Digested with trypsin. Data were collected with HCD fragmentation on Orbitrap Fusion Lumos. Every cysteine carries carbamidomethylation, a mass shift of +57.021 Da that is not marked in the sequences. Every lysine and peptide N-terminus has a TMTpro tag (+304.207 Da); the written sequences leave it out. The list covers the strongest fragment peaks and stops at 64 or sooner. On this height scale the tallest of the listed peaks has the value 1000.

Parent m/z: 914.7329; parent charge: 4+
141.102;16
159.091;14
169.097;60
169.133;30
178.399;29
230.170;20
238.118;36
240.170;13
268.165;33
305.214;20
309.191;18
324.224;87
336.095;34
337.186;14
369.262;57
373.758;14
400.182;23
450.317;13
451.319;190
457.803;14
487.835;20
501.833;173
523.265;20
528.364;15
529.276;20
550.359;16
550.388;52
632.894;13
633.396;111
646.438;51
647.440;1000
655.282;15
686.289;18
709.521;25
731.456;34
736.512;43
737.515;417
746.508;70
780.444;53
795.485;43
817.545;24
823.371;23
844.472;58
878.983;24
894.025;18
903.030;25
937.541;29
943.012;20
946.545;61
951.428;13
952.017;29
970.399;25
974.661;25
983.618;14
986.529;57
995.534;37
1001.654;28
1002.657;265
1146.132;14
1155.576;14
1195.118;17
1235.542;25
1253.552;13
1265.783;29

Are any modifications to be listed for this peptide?
Yes. Reportable: phosphorylation on S7 and phosphorylation on S19.

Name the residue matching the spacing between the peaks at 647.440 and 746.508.
They sit 99.068 apart, and that matches valine (V) (residue mass 99.068).

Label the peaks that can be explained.
451.319 = y1 +K | 550.388 = y2 +V | 647.440 = y3 +P | 324.224 = y3++ | 746.508 = y4 +V | 373.758 = y4++ | 817.545 = y5 +A | 457.803 = y6++ +P | 737.515 = b1 +K | 369.262 = b1++ | 1002.657 = b4 +PPA | 501.833 = b4++ | 550.359 = b5++ +P | 780.444 = b9++ | 844.472 = b10++ +Q | 952.017 = b12++ +SQ | 995.534 = b13++ +S | 1195.118 = b17++ | 983.618 = y7-H3PO4 | 1265.783 = b7-H3PO4 | 633.396 = b7-H3PO4++ | 731.456 = b9-H3PO4++ | 795.485 = b10-H3PO4++ | 878.983 = b11-H2O++ | 903.030 = b12-H3PO4++ | 943.012 = b12-H2O++ | 946.545 = b13-H3PO4++ | 986.529 = b13-H2O++ | 1146.132 = b17-H3PO4++ | 709.521 = a1 | 974.661 = a4 | 141.102 = int(PA-CO) | 169.097 = int(PA) | 268.165 = int(PAV) | 336.095 = int(S(+79.97)PA) | 400.182 = int(SQSP) | 686.289 = int(PPS(+79.97)PVQ) | 159.091 = W immonium | 305.214 = cleaved tag

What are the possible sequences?
KPPAPPS(+79.97)PVQSQSPSTNWS(+79.97)PAVPVK (prob. 0.95)

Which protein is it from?
Serine/arginine repetitive matrix protein 1 (SRRM1, Q8IYB3), residues 763 to 787.

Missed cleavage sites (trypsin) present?
No.

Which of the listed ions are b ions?
b1, b4, b5, b9, b10, b12, b13 and b17.

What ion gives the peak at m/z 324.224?
The ion observed at m/z 324.224 is y3++. It represents the last 3 residues (PVK), charge 2+.